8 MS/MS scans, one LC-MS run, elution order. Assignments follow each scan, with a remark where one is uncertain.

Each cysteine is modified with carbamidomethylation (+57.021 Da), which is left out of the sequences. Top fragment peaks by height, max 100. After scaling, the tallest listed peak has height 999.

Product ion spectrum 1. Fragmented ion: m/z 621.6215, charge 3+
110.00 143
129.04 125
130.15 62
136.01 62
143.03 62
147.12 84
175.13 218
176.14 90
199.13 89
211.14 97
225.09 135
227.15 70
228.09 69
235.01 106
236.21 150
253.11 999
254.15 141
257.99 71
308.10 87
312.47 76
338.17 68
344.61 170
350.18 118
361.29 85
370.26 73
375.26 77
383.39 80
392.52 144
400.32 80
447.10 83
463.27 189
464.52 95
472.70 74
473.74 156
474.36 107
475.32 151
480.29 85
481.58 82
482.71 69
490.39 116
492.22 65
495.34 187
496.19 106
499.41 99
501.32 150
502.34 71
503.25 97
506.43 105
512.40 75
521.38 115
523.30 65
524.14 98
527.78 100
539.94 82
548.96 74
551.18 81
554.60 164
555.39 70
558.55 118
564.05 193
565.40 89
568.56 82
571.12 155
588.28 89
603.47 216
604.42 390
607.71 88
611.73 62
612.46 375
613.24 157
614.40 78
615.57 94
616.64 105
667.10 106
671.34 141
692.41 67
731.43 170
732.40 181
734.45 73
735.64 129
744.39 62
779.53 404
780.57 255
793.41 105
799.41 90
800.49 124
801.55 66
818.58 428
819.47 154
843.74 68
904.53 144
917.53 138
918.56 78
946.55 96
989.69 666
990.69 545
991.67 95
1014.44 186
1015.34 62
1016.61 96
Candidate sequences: {"M[Oxidation]PQQLGQM[Oxidation]VSQQNEGR": 0.99}
What each peak is:
175.13: y1
361.29: y3
475.32: y4
603.47: y5
731.43: y6
818.58: y7
917.53: y8
501.32: b4
614.40: b5
671.34: b6
799.41: b7
946.55: b8
473.74: b8++
523.30: b9++
800.49: y7-H2O
227.15: b2-H2O
801.55: y7-H2O isotope
819.47: y7 isotope
918.56: y8 isotope

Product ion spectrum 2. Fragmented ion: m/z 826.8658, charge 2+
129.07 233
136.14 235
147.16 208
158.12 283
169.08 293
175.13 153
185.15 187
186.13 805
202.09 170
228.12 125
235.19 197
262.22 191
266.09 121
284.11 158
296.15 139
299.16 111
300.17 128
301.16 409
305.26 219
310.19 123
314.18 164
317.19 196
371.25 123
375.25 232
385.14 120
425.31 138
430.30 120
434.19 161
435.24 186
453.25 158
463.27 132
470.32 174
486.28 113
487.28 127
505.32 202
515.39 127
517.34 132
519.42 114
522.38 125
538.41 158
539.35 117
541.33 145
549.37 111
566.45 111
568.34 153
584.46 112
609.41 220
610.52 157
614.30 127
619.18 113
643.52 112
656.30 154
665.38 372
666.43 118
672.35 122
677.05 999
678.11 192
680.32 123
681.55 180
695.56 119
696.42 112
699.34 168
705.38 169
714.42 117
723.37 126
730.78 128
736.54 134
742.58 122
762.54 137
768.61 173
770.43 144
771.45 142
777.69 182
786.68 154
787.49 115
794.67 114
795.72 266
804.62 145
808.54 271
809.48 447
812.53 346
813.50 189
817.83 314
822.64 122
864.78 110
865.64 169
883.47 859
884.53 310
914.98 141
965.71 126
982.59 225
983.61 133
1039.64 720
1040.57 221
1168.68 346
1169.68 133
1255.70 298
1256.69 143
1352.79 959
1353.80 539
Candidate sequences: {"NADPSEGVAFCAESAK": 0.99}
What each peak is:
147.16: y1
305.26: y3
434.19: y4
505.32: y5
665.38: y6
812.53: y7
883.47: y8
982.59: y9
1039.64: y10
1168.68: y11
1255.70: y12
1352.79: y13
677.05: y13++
186.13: b2
301.16: b3
614.30: b6
770.43: b8
169.08: b2-NH3
284.11: b3-NH3
158.12: a2
817.83: prec-H2O++
666.43: y6 isotope
813.50: y7 isotope
884.53: y8 isotope
983.61: y9 isotope
1040.57: y10 isotope
1169.68: y11 isotope
1256.69: y12 isotope
1353.80: y13 isotope

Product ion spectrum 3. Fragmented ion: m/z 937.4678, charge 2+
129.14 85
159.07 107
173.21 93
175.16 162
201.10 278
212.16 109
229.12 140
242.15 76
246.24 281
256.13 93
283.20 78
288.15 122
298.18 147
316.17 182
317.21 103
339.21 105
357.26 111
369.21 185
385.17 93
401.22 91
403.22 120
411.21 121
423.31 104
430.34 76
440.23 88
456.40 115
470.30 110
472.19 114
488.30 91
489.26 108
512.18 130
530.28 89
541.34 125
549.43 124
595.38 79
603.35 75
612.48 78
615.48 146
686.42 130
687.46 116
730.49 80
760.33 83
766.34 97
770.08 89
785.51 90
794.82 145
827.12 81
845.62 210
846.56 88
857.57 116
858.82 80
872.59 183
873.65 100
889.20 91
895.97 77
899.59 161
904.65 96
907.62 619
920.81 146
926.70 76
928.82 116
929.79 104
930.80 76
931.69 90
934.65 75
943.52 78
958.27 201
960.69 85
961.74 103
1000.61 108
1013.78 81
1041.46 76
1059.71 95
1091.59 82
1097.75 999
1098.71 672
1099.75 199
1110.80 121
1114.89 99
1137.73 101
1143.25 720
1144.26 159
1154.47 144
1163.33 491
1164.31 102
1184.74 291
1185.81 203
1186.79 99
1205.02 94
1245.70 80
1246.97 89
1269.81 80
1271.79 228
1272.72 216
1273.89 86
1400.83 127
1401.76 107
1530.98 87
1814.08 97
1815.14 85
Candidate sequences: {"SLDSAESSPGASVAGQLAAR": 0.99}
What each peak is:
175.16: y1
246.24: y2
430.34: y4
615.48: y6
686.42: y7
785.51: y8
872.59: y9
943.52: y10
1000.61: y11
1097.75: y12
549.43: y12++
1184.74: y13
1271.79: y14
1400.83: y15
201.10: b2
316.17: b3
403.22: b4
603.35: b6
926.70: y10-NH3
298.18: b3-H2O
385.17: b4-H2O
173.21: a2
288.15: a3
928.82: prec-H2O++
873.65: y9 isotope
1098.71: y12 isotope
1185.81: y13 isotope
1272.72: y14 isotope
1401.76: y15 isotope

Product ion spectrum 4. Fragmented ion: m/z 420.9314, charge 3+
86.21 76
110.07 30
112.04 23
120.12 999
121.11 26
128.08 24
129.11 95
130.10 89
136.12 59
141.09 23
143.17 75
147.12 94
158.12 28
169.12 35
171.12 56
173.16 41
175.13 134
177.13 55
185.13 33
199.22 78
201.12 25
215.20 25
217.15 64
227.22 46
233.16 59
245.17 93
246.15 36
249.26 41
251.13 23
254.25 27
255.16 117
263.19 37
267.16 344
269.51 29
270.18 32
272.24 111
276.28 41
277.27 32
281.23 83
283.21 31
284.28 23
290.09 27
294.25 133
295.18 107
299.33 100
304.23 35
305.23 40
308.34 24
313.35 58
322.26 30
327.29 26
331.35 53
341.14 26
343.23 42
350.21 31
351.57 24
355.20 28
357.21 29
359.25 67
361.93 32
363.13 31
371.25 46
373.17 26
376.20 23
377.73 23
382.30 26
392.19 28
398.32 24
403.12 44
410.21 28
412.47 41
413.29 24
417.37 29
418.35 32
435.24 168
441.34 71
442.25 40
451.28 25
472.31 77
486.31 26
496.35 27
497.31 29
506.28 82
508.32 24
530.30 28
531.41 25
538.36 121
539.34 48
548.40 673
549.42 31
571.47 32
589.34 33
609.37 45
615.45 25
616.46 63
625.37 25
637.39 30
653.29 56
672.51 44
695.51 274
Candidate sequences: {"GIVPATLHIIAR": 0.90}
What each peak is:
175.13: y1
359.25: y3
472.31: y4
609.37: y5
171.12: b2
110.07: immonium H

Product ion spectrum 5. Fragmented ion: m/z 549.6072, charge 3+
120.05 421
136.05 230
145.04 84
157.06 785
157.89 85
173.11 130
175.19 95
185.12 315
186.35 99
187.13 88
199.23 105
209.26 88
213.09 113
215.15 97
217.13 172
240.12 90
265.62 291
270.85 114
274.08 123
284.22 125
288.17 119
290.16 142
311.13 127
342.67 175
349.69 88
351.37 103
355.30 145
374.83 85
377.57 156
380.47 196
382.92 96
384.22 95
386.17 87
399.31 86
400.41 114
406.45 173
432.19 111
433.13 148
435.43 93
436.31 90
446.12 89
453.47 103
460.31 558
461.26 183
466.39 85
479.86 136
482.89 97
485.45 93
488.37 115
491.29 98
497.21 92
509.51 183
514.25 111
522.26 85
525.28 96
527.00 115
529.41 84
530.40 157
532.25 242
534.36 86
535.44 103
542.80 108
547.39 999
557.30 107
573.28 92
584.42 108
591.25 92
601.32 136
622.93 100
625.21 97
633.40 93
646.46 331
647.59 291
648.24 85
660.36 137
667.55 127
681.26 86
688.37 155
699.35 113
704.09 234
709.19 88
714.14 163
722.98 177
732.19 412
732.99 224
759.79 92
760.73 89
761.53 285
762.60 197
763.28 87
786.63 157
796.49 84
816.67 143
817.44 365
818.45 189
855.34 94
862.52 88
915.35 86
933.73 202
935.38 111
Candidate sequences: {"ALPDGLM[Oxidation]ATDVSGLDR": 0.99}
What each peak is:
175.19: y1
290.16: y2
460.31: y4
547.39: y5
646.46: y6
761.53: y7
862.52: y8
732.19: y14++
185.12: b2
622.93: b13++
529.41: y5-H2O
461.26: y4 isotope

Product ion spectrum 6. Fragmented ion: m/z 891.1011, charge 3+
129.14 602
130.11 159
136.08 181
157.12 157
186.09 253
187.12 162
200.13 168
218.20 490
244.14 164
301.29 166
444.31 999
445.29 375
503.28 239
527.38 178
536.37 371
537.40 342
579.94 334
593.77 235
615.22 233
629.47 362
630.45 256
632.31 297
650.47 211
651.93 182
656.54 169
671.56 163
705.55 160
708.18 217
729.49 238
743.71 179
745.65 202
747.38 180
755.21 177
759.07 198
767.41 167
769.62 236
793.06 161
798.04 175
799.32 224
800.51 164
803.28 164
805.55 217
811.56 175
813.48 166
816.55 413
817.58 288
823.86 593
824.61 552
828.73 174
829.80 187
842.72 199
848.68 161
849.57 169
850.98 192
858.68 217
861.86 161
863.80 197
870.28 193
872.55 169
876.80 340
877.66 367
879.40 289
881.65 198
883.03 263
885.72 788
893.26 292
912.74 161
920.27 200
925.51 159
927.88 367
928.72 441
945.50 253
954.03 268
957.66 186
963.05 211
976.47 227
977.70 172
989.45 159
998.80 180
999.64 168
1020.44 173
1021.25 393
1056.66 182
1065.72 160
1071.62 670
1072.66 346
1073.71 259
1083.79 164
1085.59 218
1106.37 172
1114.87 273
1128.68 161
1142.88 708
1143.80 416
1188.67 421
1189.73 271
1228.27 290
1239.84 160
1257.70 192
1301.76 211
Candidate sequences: {"SDGKDEDATGPLALLDKEGESVPEAK": 0.99}
What each peak is:
218.20: y2
444.31: y4
630.45: y6
816.55: y8
945.50: y9
1188.67: y11
1301.76: y12
708.18: y13++
848.68: y16++
876.80: y17++
927.88: y18++
963.05: y19++
1142.88: y22++
823.86: y24+++
503.28: b5
632.31: b6
747.38: b7
976.47: b10
593.77: b12++
1257.70: b13
629.47: b13++
928.72: b18++
1114.87: b22++
129.14: y1-H2O
743.71: y14++ or b22+++
445.29: y4 isotope
1189.73: y11 isotope

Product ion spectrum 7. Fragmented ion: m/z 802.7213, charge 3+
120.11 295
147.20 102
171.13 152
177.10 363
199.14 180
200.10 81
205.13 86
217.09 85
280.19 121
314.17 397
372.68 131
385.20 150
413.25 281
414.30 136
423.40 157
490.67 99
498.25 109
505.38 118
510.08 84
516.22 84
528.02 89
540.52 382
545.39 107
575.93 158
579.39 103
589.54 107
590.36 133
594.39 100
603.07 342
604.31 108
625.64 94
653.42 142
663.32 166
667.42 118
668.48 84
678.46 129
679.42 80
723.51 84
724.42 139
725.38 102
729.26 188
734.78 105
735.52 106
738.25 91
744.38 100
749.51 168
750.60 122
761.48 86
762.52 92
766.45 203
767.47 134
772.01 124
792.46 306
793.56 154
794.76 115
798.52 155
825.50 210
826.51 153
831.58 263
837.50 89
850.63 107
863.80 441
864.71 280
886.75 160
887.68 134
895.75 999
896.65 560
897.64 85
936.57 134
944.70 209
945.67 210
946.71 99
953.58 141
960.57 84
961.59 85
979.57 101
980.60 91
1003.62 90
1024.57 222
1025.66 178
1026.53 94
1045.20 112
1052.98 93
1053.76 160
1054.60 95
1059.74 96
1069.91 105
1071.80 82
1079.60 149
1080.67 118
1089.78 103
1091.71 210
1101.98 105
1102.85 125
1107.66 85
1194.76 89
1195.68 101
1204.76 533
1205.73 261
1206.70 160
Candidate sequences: {"GFPTDVPPHTYAVAQTAMDM[Oxidation]LK": 0.65, "GFPTDVPPHTYAVAQTAM[Oxidation]DMLK": 0.35}
What each peak is under the best match:
147.20: y1
653.42: y5
724.42: y6
825.50: y7
953.58: y8
1024.57: y9
798.52: y14++
895.75: y16++
1052.98: y19++
205.13: b2
385.20: b4-H2O
177.10: a2
120.11: immonium F
1025.66: y9 isotope

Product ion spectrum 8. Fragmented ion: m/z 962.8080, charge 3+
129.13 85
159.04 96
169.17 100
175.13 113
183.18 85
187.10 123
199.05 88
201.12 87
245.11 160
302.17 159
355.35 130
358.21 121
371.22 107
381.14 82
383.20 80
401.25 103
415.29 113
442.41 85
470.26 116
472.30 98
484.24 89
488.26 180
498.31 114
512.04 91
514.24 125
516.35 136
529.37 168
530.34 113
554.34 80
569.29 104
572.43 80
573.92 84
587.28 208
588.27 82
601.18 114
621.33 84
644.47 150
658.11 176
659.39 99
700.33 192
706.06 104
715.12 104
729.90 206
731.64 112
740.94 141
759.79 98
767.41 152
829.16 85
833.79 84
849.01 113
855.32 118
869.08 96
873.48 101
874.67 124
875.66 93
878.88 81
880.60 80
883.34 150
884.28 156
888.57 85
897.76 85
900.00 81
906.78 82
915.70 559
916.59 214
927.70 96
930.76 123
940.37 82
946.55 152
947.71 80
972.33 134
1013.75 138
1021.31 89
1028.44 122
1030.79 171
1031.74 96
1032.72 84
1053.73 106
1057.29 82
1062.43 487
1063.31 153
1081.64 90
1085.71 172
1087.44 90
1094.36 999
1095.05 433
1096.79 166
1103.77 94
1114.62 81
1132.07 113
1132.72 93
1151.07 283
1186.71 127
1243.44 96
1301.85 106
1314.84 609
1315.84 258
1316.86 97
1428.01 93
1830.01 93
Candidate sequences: {"DAVDGELPM[Oxidation]LPGM[Oxidation]TLPDEVTEDKILR": 0.98}
What each peak is:
175.13: y1
529.37: y4
644.47: y5
874.67: y7
1314.84: y11
658.11: y11++
1830.01: y16
915.70: y16++
972.33: y17++
1094.36: y19++
187.10: b2
587.28: b6
700.33: b7
383.20: b4-H2O
569.29: b6-H2O
159.04: a2
401.25: b4 or y3
588.27: b6 isotope
1315.84: y11 isotope

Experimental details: The sample is from Toxoplasma gondii. Cryo-EM structures of the Toxoplasma gondii conoid complexes were determined and conoid proteins identified. Proteomics of isolated conoid preparations (gel-separated, pooled sections) supported protein identification; a single run is deposited. Proteins were proteolysed with trypsin. Instrument = Orbitrap Eclipse. Fragments were measured at unit resolution, so match them within 0.5 m/z.